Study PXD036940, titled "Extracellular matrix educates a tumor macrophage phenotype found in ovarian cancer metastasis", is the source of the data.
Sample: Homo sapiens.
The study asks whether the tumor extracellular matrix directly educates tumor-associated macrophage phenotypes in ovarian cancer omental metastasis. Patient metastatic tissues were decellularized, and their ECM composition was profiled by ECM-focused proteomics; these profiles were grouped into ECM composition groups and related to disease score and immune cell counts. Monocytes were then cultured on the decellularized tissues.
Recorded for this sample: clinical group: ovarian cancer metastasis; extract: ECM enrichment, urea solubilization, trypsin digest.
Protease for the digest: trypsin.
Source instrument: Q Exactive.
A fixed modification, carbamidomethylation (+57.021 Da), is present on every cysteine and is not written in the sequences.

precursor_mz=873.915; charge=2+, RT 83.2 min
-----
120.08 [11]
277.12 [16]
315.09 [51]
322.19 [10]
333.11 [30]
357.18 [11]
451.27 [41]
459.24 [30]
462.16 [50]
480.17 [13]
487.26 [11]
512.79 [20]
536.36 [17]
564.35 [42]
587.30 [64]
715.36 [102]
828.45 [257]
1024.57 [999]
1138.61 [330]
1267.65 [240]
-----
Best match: (+43.01)-SDSFENPVLQQHFR 85%
Elemental formula: C76H111N23O25; Cleavages seen: 9 of 13; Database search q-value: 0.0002; Protein match: X-ray repair cross-complementing protein 6 (XRCC6, P12956); Protein positions: 475-488; Species: Homo sapiens; Order not fixed by the main ion series: S1-S3, P7-V8, F13-R14
Identified fragments:
- 1024.57: y8
- 1138.61: y9
- 828.45: y6
- 1267.65: y10
- 715.36: y5
- 587.30: y4
- 315.09: b3-H2O
- 462.16: b4-H2O
- 333.11: b3
- 459.24: y3
- 512.79: y8^2
- 277.12: FE internal
- 480.17: b4
- 120.08: imm(F)
- 322.19: y2